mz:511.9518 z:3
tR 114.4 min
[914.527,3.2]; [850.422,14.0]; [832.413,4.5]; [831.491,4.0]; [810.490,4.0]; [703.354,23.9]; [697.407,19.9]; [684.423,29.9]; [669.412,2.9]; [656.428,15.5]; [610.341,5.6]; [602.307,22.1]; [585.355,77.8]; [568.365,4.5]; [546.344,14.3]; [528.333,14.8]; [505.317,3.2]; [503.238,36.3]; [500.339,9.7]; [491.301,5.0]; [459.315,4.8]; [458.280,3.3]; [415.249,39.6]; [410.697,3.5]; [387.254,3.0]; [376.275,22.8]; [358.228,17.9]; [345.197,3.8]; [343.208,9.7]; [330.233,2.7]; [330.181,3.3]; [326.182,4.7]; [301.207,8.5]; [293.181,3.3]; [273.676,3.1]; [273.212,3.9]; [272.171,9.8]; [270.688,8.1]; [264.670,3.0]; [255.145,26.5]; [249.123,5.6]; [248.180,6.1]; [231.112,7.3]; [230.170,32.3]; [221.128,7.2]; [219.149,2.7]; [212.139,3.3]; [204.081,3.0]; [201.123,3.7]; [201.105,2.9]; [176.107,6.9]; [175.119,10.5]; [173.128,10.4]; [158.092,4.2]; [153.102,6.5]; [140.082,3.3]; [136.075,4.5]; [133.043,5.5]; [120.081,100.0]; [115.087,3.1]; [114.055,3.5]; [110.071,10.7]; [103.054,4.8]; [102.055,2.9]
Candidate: [TMT6plex]-ANLGVFTVC[Carbamidomethyl]APR
Probability: 99%
Elemental formula: C65[13C]4H113N18[15N]O18S
Monoisotopic mass: 1532.8336 Da
Matched intensity: 73%
Backbone bonds with an ion: 11 of 11
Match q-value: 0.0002
Protein match: Structural maintenance of chromosomes flexible hinge domain-containing protein 1 (Smchd1, Q6P5D8)
Species: Mus musculus
Measured neutral mass: 1532.834 Da
Order not fixed by the main ion series: none
Peak assignments:
[914.527,3.2] b7-18; [850.422,14.0] y7; [832.413,4.5] y7-18; [831.491,4.0] b6; [810.490,4.0] ?; [703.354,23.9] y6; [697.407,19.9] ?; [684.423,29.9] b5; [669.412,2.9] ?; [656.428,15.5] a5; [610.341,5.6] ?; [602.307,22.1] y5; [585.355,77.8] b4; [568.365,4.5] ?; [546.344,14.3] ?; [528.333,14.8] b3; [505.317,3.2] ?; [503.238,36.3] y4; [500.339,9.7] a3; [491.301,5.0] ?; [459.315,4.8] ?; [458.280,3.3] ?; [415.249,39.6] b2; [410.697,3.5] ?; [387.254,3.0] a2; [376.275,22.8] ?; [358.228,17.9] ?; [345.197,3.8] ?; [343.208,9.7] y3; [330.233,2.7] ?; [330.181,3.3] ?; [326.182,4.7] y3-17; [301.207,8.5] b1; [293.181,3.3] ?; [273.676,3.1] ?; [273.212,3.9] a1; [272.171,9.8] y2; [270.688,8.1] ?; [264.670,3.0] ?; [255.145,26.5] y2-17; [249.123,5.6] internal FT; [248.180,6.1] ?; [231.112,7.3] internal FT-18; [230.170,32.3] tag ion; [221.128,7.2] internal FT-28; [219.149,2.7] ?; [212.139,3.3] ?; [204.081,3.0] ?; [201.123,3.7] internal TV; [201.105,2.9] ?; [176.107,6.9] ?; [175.119,10.5] y1; [173.128,10.4] internal TV-28; [158.092,4.2] y1-17; [153.102,6.5] ?; [140.082,3.3] ?; [136.075,4.5] ?; [133.043,5.5] immonium C(cam); [120.081,100.0] immonium F; [115.087,3.1] ?; [114.055,3.5] ?; [110.071,10.7] ?; [103.054,4.8] ?; [102.055,2.9] ?

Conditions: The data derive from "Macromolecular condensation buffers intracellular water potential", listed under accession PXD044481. Sample source (organism): Mus musculus. The sample: material: primary lung fibroblasts; tmt channels: control, hypoosmotic, hyperosmotic, low temperature, high temperature (duplicates) mixed in one run. The digestion used trypsin. Spectra were recorded on Q Exactive using HCD fragmentation.